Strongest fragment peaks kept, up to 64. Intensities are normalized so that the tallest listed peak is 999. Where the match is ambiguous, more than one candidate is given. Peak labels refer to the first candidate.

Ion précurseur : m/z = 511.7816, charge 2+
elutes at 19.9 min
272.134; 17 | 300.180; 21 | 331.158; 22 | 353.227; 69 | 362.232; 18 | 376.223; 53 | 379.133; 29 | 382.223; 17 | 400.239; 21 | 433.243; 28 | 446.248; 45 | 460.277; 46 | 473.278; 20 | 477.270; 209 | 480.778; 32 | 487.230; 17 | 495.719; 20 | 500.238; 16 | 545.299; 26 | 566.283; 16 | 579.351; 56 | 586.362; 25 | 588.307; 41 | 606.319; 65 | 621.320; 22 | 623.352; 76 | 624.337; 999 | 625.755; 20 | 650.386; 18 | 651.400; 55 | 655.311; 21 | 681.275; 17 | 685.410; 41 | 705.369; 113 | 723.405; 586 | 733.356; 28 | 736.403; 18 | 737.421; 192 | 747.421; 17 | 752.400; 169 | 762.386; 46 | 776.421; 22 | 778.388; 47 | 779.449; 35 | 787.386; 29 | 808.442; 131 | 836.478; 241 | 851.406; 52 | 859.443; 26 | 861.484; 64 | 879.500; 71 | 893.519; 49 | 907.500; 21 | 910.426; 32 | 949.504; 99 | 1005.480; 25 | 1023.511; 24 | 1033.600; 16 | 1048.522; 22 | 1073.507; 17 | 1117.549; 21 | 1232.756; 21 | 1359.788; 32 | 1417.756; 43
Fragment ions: y(4) (376.223) | y(5) (477.270) | y(6)-H2O (606.319) | y(6) (624.337) | y(7) (723.405) | b(8)-H2O (787.386) | y(8) (836.478) | y(9) (893.519)
Best hit: EGLVFTGTAK
Certainty: 99%
Modifications: none; Formula: C46H75N11O15; Theoretical neutral mass: 1021.5444 Da; Bonds covered: 6 of 9; Observed mass: 1021.549 Da; Order not fixed by the main ion series: G7-K10

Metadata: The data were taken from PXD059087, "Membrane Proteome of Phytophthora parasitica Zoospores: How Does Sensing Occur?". The biological material was derived from Phytophthora nicotianae. Conditions of this sample: material: zoospore flagella membrane fraction; time: zoospore stage; medium: V8 liquid medium, then 2% water agar for 7 days, zoospores released in water; extract: membrane-enriched (Mem-PER), SDS-PAGE gel band in-gel tryptic digest. Protease used: trypsin. Mass spectrometer used: timsTOF Pro.